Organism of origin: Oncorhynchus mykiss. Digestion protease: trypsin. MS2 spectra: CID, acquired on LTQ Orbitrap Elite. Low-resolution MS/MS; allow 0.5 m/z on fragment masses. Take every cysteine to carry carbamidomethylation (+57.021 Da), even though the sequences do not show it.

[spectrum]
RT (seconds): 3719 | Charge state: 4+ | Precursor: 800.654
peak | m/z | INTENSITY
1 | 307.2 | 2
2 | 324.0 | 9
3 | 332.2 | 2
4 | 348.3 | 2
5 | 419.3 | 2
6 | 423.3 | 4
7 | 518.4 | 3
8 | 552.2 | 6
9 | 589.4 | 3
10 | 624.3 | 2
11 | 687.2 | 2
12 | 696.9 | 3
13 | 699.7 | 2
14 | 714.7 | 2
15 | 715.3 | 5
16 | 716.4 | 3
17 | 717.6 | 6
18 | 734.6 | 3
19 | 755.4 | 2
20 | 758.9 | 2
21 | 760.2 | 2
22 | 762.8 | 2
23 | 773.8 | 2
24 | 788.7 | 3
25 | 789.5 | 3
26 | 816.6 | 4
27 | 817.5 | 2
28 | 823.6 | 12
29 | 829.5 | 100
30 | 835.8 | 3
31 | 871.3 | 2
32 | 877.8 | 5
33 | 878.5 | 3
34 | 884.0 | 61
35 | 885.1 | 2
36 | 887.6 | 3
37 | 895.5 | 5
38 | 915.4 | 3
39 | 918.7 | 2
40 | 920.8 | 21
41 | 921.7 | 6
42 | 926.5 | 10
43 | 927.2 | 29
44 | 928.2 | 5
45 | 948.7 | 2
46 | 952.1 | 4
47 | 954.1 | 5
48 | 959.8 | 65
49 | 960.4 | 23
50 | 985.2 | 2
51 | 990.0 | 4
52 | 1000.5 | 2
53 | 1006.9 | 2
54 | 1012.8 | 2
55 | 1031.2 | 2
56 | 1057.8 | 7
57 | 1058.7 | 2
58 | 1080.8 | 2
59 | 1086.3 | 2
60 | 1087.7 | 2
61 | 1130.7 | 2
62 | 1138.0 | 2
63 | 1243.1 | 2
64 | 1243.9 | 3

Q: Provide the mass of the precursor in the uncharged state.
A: (m/z − 1.00728) × 4 = 3198.587 Da.

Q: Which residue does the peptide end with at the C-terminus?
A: Lysine, i.e. K.

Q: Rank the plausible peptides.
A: YCVEYPNCPAELVKPIHELAVQAVANSK
Est. probability: 0.99

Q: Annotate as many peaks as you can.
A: y5 518.4, y6 589.4, y7 717.6, y8 816.6, y9 887.6, y20²⁺ 1057.8, y21²⁺ 1138.0, y23³⁺ 829.5, y26³⁺ 959.8, b2 324.0, b3 423.3, b4 552.2, b5 715.3, b7 926.5, y25-H2O³⁺ 920.8, b5 iso1 716.4, y8 iso1 817.5

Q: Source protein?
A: Phosvitin (A0A8K9UXD9), residues 439 to 466 (shared; other genes: 8).